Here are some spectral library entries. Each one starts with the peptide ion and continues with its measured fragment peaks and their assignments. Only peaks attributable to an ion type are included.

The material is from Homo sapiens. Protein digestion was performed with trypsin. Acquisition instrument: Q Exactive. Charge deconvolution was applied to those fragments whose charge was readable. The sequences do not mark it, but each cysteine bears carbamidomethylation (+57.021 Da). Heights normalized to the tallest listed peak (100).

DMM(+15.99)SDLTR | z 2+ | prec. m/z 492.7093
201.122 <2> int. DL-CO
219.080 <41> a2
229.064 <3> b2-H2O
229.117 <2> int. DL
247.075 <2> b2
259.142 <14> y2-NH3
276.167 <11> y2
330.113 <4> b3-CH4SO
389.250 <51> y3
504.279 <32> y4
573.303 <10> y5-H2O
591.311 <100> y5
674.345 <67> y6-CH4SO
738.343 <7> y6
Confidence in the match: secure

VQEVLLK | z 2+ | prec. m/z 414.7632
185.164 <8> int. VL-CO
201.123 <45> int. EV-CO
211.107 <42> b2-NH3
213.159 <11> int. VL
228.134 <37> b2
229.118 <61> int. EV
240.098 <26> int. QE-H2O
242.186 <12> y2-H2O
258.108 <47> int. QE
260.196 <100> y2
324.194 <11> int. EVL-H2O
339.167 <32> b3-H2O
340.148 <49> b3-NH3
342.202 <46> int. EVL
356.224 <9> y6-H2O++
357.177 <75> b3
373.281 <67> y3
470.258 <13> int. QEVL
472.351 <26> y4
583.382 <7> y5-H2O
601.391 <50> y5
711.443 <11> y6-H2O
712.424 <59> y6-NH3
729.454 <30> y6
Confidence in the match: secure

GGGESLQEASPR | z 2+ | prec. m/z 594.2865
183.112 <2> int. SL-H2O
187.071 <33> int. GE
189.086 <2> int. ES-CO
199.071 <4> int. ES-H2O
201.122 <2> int. SL
217.080 <3> int. ES
244.092 <6> int. GGE
255.145 <25> y2-NH3
256.092 <8> int. GES-H2O
272.171 <26> y2
273.118 <5> a4
274.103 <12> int. GES
283.102 <4> b4-H2O
301.113 <6> b4
342.177 <5> y3-NH3
359.203 <25> y3
370.135 <4> b5-H2O
430.241 <45> y4
559.282 <73> y5
669.330 <15> y6-H2O
670.311 <20> y6-NH3
687.341 <100> y6
800.427 <58> y7
887.461 <100> y8
Confidence in the match: secure

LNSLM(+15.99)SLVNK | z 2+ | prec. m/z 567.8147
200.139 <25> a2
211.107 <32> b2-NH3
228.135 <66> b2
244.130 <27> y2-NH3
261.155 <100> y2
297.156 <48> b3-H2O
298.140 <16> b3-NH3
315.167 <28> b3
330.148 <17> int. SLM(+15.99)-H2O
348.160 <45> int. SLM(+15.99)
360.227 <41> y3
447.230 <20> int. M(+15.99)SLV
560.341 <40> y5
643.380 <51> y6-CH4SO
707.377 <45> y6
756.459 <17> y7-CH4SO
757.397 <22> b7-H2O
820.460 <12> y7
843.491 <46> y8-CH4SO
907.498 <29> y8
957.536 <20> y9-CH4SO
1021.531 <12> y9
1134.626 <33> precursor
Confidence in the match: secure